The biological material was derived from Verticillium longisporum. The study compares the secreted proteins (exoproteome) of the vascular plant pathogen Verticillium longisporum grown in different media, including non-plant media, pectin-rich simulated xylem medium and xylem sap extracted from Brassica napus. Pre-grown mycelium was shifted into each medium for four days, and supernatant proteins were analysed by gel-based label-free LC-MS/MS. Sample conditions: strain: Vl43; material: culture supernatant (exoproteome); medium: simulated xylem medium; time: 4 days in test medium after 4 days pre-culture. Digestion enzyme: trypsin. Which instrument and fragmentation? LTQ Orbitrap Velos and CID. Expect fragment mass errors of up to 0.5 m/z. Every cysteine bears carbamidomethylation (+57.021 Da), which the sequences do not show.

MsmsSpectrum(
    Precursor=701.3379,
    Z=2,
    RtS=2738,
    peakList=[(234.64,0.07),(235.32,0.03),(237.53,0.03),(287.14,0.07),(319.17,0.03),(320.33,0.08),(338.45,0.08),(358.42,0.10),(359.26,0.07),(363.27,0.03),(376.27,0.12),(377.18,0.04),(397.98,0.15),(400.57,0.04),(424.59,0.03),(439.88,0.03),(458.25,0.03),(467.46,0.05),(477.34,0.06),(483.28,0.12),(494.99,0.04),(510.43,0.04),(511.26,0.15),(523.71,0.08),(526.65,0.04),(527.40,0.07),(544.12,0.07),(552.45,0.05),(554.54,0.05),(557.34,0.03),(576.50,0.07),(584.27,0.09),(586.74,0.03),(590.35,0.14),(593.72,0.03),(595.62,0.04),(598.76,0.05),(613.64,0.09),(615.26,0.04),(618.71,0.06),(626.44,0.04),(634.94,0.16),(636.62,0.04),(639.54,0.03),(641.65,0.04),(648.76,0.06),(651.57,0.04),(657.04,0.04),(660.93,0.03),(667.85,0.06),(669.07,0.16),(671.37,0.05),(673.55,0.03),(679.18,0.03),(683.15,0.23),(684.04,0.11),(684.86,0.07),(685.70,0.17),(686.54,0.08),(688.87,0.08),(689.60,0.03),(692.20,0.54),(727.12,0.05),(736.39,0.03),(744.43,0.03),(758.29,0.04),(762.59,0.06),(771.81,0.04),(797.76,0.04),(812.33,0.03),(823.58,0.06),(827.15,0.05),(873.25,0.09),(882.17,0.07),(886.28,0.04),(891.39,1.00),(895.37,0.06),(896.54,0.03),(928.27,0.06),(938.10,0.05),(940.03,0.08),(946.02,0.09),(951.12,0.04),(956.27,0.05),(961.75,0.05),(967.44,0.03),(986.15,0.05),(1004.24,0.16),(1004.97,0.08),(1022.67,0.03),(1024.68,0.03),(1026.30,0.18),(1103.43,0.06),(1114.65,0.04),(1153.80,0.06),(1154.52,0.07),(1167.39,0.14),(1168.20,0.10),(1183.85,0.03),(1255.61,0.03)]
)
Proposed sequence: AYYLWDDVQTK (confidence 0.99)
Elemental formula: C66H92N14O20
Intensity explained: 41%
Bonds covered: 7 of 10
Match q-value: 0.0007
Observed mass: 1400.661 Da
Peptide ends: one end was not made by the enzyme
Ions assigned: [(376.27, "y3 +QTK"), (590.35, "y5 +DV"), (891.39, "y7 +WD"), (1004.24, "y8 +L"), (1167.39, "y9 +Y"), (584.27, "y9(2+)"), (397.98, "b3 +AYY"), (511.26, "b4 +L"), (812.33, "b6 +WD"), (1026.30, "b8 +DV"), (1154.52, "b9 +Q"), (1255.61, "b10 +T"), (873.25, "y7-H2O"), (679.18, "b5-H2O"), (483.28, "a4"), (692.20, "precursor-H2O(2+)"), (377.18, "y3+i"), (1168.20, "y9+i")]